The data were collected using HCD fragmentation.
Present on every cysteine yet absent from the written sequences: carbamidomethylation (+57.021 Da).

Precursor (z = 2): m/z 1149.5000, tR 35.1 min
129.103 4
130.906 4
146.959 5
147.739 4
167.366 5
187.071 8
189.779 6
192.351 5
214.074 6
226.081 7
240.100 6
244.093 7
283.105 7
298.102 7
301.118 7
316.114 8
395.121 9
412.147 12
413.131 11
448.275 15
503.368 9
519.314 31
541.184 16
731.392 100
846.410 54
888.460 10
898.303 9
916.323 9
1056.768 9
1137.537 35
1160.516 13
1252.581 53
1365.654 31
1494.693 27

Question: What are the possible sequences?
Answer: ENGEESSAELDYQDPDATSLK
Probability: 99%
Alternatives: none

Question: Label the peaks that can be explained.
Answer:
ion	m/z
y4	448.275
y5	519.314
y7	731.392
y8	846.410
y10	1137.537
y11	1252.581
y12	1365.654
y13	1494.693
b2	244.093
b3	301.118
y1-H2O	129.103
b2-H2O	226.081
b3-H2O	283.105
b4-H2O	412.147
b4-NH3	413.131
b5-H2O	541.184
b9-NH3	916.323
int. GE	187.071
int. GEE-H2O	298.102
int. GEE	316.114

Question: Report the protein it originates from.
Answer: Chromodomain-helicase-DNA-binding protein 1-like (CHD1L, Q86WJ1), residues 698 to 718.

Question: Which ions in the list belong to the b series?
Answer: b2 and b3.

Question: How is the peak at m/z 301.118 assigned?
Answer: Ion: b3. m/z: 301.118. Corresponds to the first 3 residues (ENG), charge 1+.

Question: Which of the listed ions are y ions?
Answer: y4, y5, y7, y8, y10, y11, y12 and y13.